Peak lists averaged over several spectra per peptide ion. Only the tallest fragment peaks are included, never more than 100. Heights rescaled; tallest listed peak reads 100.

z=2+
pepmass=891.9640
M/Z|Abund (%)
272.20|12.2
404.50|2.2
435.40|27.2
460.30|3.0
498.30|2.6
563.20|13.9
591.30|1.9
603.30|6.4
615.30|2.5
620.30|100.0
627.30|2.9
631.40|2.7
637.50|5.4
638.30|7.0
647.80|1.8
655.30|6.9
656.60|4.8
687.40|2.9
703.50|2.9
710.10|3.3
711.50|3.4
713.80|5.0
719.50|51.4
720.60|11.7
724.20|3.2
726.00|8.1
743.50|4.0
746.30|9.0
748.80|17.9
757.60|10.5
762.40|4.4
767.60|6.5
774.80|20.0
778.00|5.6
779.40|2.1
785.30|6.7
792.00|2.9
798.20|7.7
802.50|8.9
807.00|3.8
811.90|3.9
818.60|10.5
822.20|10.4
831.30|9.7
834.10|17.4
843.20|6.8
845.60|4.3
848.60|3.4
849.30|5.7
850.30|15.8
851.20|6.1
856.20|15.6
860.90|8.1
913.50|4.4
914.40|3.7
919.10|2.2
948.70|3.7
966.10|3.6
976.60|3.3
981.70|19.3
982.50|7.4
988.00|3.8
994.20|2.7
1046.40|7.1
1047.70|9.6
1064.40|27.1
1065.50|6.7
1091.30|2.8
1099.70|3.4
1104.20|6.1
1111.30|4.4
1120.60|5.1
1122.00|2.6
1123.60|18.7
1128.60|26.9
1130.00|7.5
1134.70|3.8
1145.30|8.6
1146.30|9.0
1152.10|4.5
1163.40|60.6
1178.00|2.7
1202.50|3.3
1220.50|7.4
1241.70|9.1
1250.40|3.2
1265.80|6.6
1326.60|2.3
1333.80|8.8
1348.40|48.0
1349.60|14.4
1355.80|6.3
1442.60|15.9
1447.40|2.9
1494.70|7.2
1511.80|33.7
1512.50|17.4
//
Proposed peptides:
- AVVASNIM[Oxidation]YVVGQYPR	99%
Modifications: oxidation on M8; Bond coverage: 12 of 15; Source protein: Exportin-1 (xpo1, P14068); Protein positions: 539-554; Taxon: Schizosaccharomyces pombe
Fragment annotation:
y2	272.20
y3	435.40
y4	563.20
y5-NH3	603.30
y5	620.30
b7-H2O	637.50
b7-NH3	638.30
b7	655.30
y6	719.50
y6 iso1	720.60
y13++	757.60
b8	802.50
y7	818.60
y8	981.70
b10	1064.40
b10 iso1	1065.50
y9	1128.60
b11	1163.40
y10	1241.70
b13	1348.40
b13 iso1	1349.60
y11	1355.80
y12	1442.60
b14-NH3	1494.70
b14	1511.80

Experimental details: The origin of the sample is Schizosaccharomyces pombe. The data were collected using CID fragmentation. MS2 resolution: low (0.5 m/z tolerance).